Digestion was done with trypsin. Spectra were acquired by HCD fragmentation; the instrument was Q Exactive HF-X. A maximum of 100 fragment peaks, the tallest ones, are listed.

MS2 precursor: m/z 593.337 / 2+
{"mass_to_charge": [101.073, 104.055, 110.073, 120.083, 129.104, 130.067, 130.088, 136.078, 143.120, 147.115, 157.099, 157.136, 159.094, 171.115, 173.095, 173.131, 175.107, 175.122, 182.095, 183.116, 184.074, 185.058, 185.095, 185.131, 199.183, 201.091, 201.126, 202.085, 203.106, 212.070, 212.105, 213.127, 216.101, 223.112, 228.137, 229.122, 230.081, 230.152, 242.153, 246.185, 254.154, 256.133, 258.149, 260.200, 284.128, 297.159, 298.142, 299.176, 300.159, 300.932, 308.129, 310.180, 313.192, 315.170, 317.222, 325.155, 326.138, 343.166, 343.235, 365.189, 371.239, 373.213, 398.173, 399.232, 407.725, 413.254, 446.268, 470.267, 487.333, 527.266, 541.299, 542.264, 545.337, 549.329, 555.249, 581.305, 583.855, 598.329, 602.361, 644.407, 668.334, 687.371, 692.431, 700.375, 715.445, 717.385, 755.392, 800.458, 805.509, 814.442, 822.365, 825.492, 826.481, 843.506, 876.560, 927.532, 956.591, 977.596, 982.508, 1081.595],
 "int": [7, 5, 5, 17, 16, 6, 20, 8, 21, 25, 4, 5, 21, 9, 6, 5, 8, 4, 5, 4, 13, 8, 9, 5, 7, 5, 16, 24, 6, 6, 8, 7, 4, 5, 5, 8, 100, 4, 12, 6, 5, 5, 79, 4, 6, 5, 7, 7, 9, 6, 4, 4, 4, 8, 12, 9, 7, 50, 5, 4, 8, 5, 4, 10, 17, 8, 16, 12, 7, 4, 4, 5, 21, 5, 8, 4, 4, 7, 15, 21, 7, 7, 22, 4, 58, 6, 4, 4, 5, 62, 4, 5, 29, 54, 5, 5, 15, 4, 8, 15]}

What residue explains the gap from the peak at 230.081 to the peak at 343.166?
The peaks are 113.085 apart, matching leucine or isoleucine (L/I) with residue mass 113.084.

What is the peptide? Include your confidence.
1. NDIQAVVEAVK, 0.99

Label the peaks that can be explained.
immonium Q = 101.07; y1-H2O = 129.10; y1-NH3 = 130.09; int(AV-CO) = 143.12; y1 = 147.12; int(AV) = 171.12; int(EA-CO) = 173.10; int(EA) = 201.09; int(DI-CO) = 201.13; a2 = 202.09; b2-H2O = 212.07; int(DI) = 229.12; b2 = 230.08; int(IQ) = 242.15; y2 = 246.19; int(QAV) = 299.18; int(VEA) = 300.16; int(IQA) = 313.19; a3 = 315.17; y3 = 317.22; b3-H2O = 325.16; b3-NH3 = 326.14; b3 = 343.17; int(AVVE) = 399.23; y8-H2O(2+) = 413.25; y4 = 446.27; b5 = 542.26; y5 = 545.34; y6 = 644.41; y7 = 715.45; y8-H2O = 825.49; y8-NH3 = 826.48; y8 = 843.51; y9 = 956.59

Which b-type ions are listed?
b2, b3 and b5.

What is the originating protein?
Deoxyribose-phosphate aldolase (deoC, A0A1D2K9D2, Brochothrix thermosphacta), residues 107 to 117.

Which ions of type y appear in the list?
y1, y2, y3, y4, y5, y6, y7, y8 and y9.

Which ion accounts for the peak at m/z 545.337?
The annotation at m/z 545.337 is y5, which stands for the last 5 residues (VEAVK), charge 1+.